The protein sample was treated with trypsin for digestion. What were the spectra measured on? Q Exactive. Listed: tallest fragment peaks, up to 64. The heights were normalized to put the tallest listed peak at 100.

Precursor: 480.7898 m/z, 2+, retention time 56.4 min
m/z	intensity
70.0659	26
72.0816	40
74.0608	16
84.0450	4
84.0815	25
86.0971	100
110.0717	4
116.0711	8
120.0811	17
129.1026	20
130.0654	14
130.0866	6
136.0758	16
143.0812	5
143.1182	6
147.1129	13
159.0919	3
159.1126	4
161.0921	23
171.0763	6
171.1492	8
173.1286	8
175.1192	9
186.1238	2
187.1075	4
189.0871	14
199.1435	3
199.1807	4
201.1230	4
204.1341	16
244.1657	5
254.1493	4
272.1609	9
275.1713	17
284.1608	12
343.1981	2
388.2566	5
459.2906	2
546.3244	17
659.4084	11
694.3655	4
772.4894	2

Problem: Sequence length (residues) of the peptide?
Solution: Number of residues: 10.

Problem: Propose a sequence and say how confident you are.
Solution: TSLLSALAGK
Conf.: 0.99

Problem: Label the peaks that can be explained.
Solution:
74.0608  a1
84.0815  imm. K-NH3
86.0971  imm. L/I
129.1026  y1-H2O
130.0866  y1-NH3
147.1129  y1
161.0921  a2
171.0763  b2-H2O
173.1286  SL-CO internal
186.1238  y2-H2O
187.1075  y2-NH3
189.0871  b2
201.1230  SL internal
204.1341  y2
254.1493  LSA-H2O internal
272.1609  LSA internal
275.1713  y3
284.1608  b3-H2O
343.1981  SALA internal
388.2566  y4
459.2906  y5
546.3244  y6
659.4084  y7
772.4894  y8

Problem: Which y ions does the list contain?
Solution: y1, y2, y3, y4, y5, y6, y7 and y8.

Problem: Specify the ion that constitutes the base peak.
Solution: That's imm. L/I at m/z 86.0971, in other words the immonium ion of leucine or isoleucine.

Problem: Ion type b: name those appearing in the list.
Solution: b2.

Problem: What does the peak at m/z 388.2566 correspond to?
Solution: m/z: 388.2566 | Ion: y4 | Description: the last 4 residues (LAGK), charge 1+